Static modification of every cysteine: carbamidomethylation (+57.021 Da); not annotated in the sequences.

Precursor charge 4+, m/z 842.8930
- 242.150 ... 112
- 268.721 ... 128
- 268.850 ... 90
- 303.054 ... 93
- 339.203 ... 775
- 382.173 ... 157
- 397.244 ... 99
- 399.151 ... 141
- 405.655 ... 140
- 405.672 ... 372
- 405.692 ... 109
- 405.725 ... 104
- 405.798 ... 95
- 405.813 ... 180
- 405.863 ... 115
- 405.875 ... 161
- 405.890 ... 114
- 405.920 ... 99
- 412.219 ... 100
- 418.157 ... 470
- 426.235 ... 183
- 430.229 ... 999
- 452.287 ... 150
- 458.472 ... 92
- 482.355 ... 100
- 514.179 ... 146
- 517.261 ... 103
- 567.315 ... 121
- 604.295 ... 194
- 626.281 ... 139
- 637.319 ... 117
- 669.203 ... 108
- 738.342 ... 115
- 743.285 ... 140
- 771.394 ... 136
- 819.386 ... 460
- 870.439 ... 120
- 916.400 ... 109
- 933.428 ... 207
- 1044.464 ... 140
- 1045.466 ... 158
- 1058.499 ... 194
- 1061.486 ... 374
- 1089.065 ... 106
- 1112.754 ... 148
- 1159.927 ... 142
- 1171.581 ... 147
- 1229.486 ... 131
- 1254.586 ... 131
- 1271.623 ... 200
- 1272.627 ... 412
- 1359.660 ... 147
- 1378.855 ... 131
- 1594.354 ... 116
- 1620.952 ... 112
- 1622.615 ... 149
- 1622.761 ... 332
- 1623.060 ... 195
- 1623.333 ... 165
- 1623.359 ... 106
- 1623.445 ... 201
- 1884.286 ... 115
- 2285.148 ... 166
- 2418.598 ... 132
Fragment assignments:
339.203	internal PLQ
399.151	internal PEGD
412.219	y4-H2O
418.157	b4
426.235	internal QSPL
430.229	y4
452.287	internal PLQI
514.179	internal PEGDD
517.261	y5
604.295	y6
626.281	internal PQSSPE
738.342	b7-H2O
819.386	y8
916.400	y9-NH3
933.428	y9
1044.464	y10-NH3
1045.466	y10-NH3 iso1
1061.486	y10
1254.586	y12-NH3
1271.623	y12
Assignment: DSQSPLQIPQSSPEGDDTQSPLQNSQSSPEGK
Probability: 90%
Molecular formula: C137H218N40O59 | Mass error: +4.2 ppm | Explained intensity: 45% | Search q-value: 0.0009 | Protein: Melanoma-associated antigen C1 (MAGEC1, O60732) | Order not shown by the fragments: D1-S4, P5-S20, P21-L22, S25-Q26, P29-K32

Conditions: The sample was obtained from Homo sapiens. Conditions of this sample: strain: U2OS expressing HA-RelA; material: HA-RelA immunoprecipitate from cell lysate; genotype: stable HA-RelA expression; extract: TiO2 phosphopeptide enrichment; medium: DMEM with 10% fetal bovine serum. The digesting enzyme was trypsin. Which instrument and fragmentation? Q Exactive HF and CID.